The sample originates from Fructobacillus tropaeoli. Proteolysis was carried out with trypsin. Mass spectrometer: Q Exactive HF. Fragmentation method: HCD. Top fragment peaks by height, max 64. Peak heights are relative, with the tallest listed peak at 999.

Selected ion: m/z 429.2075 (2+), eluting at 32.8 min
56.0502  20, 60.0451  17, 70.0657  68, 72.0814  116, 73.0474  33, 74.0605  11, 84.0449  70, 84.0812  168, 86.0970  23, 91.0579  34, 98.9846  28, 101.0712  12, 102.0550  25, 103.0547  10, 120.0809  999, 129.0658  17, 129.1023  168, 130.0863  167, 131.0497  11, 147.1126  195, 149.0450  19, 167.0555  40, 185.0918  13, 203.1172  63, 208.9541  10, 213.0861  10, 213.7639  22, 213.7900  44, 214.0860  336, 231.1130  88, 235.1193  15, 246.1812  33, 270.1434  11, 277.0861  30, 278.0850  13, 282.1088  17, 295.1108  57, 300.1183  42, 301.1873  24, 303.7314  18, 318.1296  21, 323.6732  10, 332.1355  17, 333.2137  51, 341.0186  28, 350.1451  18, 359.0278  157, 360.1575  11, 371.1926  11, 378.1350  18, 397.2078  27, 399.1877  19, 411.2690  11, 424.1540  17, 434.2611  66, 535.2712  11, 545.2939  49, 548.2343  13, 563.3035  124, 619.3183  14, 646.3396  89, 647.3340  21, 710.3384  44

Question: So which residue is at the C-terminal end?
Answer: Lysine, i.e. K.

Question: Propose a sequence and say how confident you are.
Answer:
* FM(ox)ETSVK [high, 99%]

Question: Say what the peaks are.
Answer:
120.0809: immonium F
147.1126: y1
129.1023: y1-H2O
84.0812: immonium K-NH3
130.0863: y1-NH3
563.3035: y5
72.0814: immonium V
646.3396: y6-CH4SO
231.1130: b2-CH4SO
84.0449: immonium E-H2O
434.2611: y4
295.1108: b2
333.2137: y3
545.2939: y5-H2O
710.3384: y6
300.1183: internal-ETS-H2O
246.1812: y2
277.0861: internal-M(ox)E
397.2078: precursor-CH4SO^2
102.0550: immonium E
318.1296: internal-ETS
378.1350: internal-M(ox)ET
60.0451: immonium S
424.1540: b3
548.2343: b5-CH4SO
74.0605: immonium T
360.1575: b3-CH4SO

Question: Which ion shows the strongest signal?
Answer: The ion immonium F gives the peak at m/z 120.0809; it corresponds to the immonium ion of phenylalanine.